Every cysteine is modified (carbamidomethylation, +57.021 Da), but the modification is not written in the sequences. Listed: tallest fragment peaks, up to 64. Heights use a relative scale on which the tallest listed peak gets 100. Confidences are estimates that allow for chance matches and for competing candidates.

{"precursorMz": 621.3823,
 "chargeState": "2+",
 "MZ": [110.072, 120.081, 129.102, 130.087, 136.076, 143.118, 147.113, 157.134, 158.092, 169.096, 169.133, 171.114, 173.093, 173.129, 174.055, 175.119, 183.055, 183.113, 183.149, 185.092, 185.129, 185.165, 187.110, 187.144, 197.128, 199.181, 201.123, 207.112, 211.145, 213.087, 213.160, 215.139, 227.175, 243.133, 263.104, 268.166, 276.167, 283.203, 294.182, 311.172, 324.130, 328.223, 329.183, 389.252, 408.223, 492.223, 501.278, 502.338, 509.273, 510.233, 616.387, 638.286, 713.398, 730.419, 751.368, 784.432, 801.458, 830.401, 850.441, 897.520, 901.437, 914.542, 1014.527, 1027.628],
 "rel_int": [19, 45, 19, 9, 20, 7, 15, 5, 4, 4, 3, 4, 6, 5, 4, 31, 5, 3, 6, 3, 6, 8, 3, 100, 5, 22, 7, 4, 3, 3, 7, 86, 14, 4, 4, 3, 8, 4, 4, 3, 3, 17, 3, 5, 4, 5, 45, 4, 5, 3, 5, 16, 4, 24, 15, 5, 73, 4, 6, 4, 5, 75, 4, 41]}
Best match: TLILANNLLTR (prob. 99%)
Elemental formula: C55H100N16O16; Monoisotopic mass: 1240.7503 Da; Precursor mass error: -0.2 ppm; Backbone bonds with an ion: 8 of 10; Measured neutral mass: 1240.750 Da; Order not fixed by the main ion series: T1-L2
Fragment assignments:
y1 175.119
y2 276.167
y3 389.252
y4 502.338
y6 730.419
y7 801.458
y8 914.542
y9 1027.628
b2 215.139
b3 328.223
y1-17 158.092
y6-17 713.398
y7-17 784.432
y8-17 897.520
b2-18 197.128
a2 187.144
LA-28 internal 157.134
LA internal 185.129
LI-28 internal 199.181
LI internal 227.175

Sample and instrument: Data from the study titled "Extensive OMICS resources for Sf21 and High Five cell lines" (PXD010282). The study's record names Spodoptera frugiperda and Trichoplusia ni. The sample: strain: Sf21; material: cells; extract: tryptic peptides, high pH reversed-phase prefractionated; method: MaxQuant Andromeda peak list, HCD FTMS. The peptides come from proteins digested with trypsin. Peaks come from MaxQuant's processed lists, in which most multiply charged fragments are given as 1+.